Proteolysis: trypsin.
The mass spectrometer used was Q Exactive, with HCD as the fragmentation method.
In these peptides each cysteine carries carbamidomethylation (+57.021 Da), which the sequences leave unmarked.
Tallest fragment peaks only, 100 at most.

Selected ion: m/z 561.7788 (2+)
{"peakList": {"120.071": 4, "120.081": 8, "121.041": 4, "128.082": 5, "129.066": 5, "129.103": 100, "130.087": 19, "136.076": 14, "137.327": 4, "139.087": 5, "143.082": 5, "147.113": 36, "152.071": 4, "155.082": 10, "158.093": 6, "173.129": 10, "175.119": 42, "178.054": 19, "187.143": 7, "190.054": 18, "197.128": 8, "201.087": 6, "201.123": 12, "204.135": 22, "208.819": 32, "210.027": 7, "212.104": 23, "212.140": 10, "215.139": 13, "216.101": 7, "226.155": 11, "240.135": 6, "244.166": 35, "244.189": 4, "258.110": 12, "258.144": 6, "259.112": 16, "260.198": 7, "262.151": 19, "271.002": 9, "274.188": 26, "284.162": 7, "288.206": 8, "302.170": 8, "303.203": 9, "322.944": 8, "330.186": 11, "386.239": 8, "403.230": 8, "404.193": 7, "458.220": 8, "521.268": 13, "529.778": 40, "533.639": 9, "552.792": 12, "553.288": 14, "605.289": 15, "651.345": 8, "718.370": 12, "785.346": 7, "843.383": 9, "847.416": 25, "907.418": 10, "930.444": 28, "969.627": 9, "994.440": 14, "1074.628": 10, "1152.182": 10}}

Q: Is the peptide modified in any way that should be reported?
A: Affirmative: oxidation on M2.

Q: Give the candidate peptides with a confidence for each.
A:
1) KM[Oxidation]VTEDEVR (prob. 99%)

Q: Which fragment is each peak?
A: 175.119 -> y1, 529.778 -> p-CH4SO^2, 274.188 -> y2, 847.416 -> y7, 259.112 -> b2-NH3, 212.140 -> b2-CH4SO, 403.230 -> y3, 158.093 -> y1-NH3

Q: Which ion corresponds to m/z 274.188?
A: The ion y2 accounts for m/z 274.188: the last 2 residues (VR), charge 1+.

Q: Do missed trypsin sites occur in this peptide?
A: 1 missed: after K1.